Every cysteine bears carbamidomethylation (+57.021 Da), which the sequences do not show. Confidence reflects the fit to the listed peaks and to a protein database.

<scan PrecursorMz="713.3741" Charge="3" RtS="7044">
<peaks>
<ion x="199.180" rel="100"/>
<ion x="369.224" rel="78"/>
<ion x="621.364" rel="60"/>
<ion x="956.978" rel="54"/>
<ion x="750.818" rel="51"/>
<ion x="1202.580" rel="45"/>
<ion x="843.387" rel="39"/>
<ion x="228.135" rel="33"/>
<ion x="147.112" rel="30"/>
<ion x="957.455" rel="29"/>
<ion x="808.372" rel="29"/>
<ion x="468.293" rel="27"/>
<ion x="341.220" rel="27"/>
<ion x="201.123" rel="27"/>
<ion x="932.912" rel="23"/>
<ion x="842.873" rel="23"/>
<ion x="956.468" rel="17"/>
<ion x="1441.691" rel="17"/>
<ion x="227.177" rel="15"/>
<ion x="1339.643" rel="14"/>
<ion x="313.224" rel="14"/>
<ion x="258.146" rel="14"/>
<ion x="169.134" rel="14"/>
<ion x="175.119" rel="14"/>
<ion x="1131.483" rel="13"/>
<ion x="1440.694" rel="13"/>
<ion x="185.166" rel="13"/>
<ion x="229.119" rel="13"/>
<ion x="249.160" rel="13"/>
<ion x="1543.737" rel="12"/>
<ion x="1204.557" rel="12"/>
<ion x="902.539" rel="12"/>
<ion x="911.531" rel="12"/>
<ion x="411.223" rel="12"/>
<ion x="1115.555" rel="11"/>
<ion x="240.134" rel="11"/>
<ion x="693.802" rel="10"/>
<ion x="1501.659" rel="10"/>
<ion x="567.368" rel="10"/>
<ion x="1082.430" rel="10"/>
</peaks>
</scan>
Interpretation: LIGGLIMTHSDDNGFVVPPR
Confidence in the match: high
Calculated monoisotopic mass: 2137.0990 Da
Explained intensity: 44%
Cleavages seen: 10 of 19
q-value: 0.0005
Protein match: Proline--tRNA ligase (proS, Q6MIW2)
Protein positions: 276-295
Order taken from the database: L5-M7, D11-F15
Matched peaks: 175.119 is y1; 199.180 is a2; 227.177 is b2; 228.135 is int. IGG; 313.224 is a4; 341.220 is b4; 369.224 is y3; 468.293 is y4; 567.368 is y5; 956.468 is y18 2+; 1115.555 is y10; 1202.580 is y11; 1339.643 is y12; 1440.694 is y13; 1441.691 is y13 M+1

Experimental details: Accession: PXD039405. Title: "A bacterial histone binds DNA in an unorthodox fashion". Experimental condition: organism: Bdellovibrio bacteriovorus; material: cells; extract: whole cell extract; method: Q Exactive, HCD, 120 min gradient. Cleavage enzyme: trypsin. Fragmentation was done with HCD.